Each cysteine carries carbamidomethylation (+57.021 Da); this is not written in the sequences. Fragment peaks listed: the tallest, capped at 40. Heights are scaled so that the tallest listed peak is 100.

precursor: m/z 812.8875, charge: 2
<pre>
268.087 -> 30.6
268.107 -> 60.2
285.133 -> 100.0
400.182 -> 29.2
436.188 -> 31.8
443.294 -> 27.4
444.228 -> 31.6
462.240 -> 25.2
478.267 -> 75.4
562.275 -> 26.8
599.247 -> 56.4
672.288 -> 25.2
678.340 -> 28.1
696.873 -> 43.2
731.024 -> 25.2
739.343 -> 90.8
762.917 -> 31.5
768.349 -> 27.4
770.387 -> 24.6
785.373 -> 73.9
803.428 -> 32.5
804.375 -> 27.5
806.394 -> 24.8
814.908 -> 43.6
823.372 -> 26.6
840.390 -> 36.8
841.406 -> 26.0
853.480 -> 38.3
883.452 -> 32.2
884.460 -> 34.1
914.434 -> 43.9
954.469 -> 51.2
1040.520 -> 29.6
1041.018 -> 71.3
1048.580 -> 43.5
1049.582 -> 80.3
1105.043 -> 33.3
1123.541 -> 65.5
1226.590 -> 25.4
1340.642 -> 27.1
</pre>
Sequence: FHNCLIQLYCEK [99%]
PTMs: only the fixed ones; Formula: C72H109N19O20S2; Theoretical neutral mass: 1623.7538 Da; Share of listed intensity explained: 33%; Backbone bonds with an ion: 7 of 11; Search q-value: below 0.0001; Stretches of unproven order: C4-L5, Q7-L8, C10-K12
What each peak is: 436.188 y3 +CEK, 599.247 y4 +Y, 840.390 y6 +QL, 1226.590 y9 +CLI, 1340.642 y10 +N, 739.343 y11^2+ +H, 285.133 b2 +FH, 672.288 b5 +NCL, 785.373 b6 +I, 823.372 y6-NH3, 768.349 b6-NH3, 804.375 parent-NH3^2+

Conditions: The sample analysed here came from Homo sapiens. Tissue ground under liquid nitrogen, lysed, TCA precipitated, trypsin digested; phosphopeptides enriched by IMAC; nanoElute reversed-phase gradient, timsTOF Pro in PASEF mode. Sample details: material: esophagogastric junction tissue. Digestion protease: trypsin.